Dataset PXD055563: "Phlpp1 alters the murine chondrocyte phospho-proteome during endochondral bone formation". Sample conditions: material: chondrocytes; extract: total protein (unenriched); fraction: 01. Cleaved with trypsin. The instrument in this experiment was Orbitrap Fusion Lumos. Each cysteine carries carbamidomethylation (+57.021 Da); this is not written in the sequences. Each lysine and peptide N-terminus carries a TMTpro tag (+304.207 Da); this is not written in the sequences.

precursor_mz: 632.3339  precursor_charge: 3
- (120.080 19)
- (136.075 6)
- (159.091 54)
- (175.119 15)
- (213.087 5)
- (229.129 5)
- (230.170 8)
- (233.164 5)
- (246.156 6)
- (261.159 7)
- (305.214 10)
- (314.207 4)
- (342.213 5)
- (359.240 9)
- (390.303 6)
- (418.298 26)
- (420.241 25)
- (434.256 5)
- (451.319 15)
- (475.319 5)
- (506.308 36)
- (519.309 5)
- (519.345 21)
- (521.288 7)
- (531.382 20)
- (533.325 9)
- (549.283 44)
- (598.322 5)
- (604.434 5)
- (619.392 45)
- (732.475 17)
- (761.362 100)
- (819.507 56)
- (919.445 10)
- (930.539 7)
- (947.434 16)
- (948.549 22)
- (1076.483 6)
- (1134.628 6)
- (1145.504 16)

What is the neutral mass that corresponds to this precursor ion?
Take the m/z, subtract 1.00728, multiply what remains by 3, and you get 1893.980 Da.

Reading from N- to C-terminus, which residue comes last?
Arginine, i.e. R.

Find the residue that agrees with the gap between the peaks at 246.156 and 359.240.
A gap of 113.084 fits leucine or isoleucine (L/I), residue mass 113.084.

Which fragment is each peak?
120.080 F immonium; 159.091 W immonium; 175.119 y(1)+; 213.087 int. PD; 229.129 y(2)-NH3+; 233.164 int. IF-CO; 246.156 y(2)+; 261.159 int. IF; 305.214 whole tag; 314.207 int. SLI; 342.213 y(3)-NH3+; 359.240 y(3)+; 420.241 b(1)+; 506.308 y(4)+; 521.288 a(2)+; 549.283 b(2)+; 619.392 y(5)+; 732.475 y(6)+; 761.362 b(4)+; 819.507 y(7)+; 919.445 a(5)+; 930.539 y(8)-H2O+; 947.434 b(5)+; 948.549 y(8)+; 1076.483 b(6)+; 1134.628 y(9)+; 1145.504 b(7)-H2O+

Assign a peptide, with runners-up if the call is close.
DEPDWESLIFLAR, 99%